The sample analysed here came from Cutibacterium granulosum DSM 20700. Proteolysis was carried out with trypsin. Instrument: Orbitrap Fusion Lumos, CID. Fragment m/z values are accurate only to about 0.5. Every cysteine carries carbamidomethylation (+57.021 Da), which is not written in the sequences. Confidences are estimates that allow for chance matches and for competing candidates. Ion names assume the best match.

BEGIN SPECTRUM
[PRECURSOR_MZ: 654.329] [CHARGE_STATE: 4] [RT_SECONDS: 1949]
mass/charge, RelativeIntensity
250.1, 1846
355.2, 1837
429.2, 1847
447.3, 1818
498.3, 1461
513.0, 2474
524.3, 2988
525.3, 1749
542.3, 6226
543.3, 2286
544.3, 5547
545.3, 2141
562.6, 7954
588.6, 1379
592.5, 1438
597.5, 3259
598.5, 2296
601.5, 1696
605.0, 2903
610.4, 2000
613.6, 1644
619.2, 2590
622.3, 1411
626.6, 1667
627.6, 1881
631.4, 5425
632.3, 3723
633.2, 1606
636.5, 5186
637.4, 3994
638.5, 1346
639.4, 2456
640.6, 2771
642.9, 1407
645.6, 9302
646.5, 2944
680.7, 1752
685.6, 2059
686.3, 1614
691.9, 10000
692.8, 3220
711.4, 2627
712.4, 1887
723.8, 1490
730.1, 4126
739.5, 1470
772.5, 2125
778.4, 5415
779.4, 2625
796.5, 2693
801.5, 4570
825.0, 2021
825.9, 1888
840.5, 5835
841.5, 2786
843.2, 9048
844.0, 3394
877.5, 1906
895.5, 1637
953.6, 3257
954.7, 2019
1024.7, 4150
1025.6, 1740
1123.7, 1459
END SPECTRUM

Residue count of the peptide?
Peptide length = 25 residues.

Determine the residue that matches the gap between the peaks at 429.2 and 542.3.
The residue mass of leucine or isoleucine (L/I) is 113.1, which matches the gap of 113.1.

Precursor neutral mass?
A neutral mass of 2613.287 Da follows from (m/z − 1.00728) × 4.

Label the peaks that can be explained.
y4 (447.3) | y5 +P (544.3) | y6 +S (631.4) | y7 +F (778.4) | y8 +V (877.5) | y12++ (680.7) | y19+++ (691.9) | y22+++ +SQL (801.5) | y23+++ +A (825.0) | b5 (429.2) | b6 +L (542.3) | b7 +P (639.4) | b6-H2O (524.3) | b7-NH3 (622.3) | b6 isotope (543.3) | y5 isotope (545.3) | y7 isotope (779.4)

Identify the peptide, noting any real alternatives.
1) AAASQLPPHSHGTIHMTVFSPASNR	very strong

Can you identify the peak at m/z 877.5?
m/z 877.5 represents y8, namely the last 8 residues (VFSPASNR), charge 1+.

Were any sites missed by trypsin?
Count: 0.

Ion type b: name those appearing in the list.
b5, b6 and b7.

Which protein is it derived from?
Uncharacterized protein (H641_05128, U1GJ41), residues 335 to 359.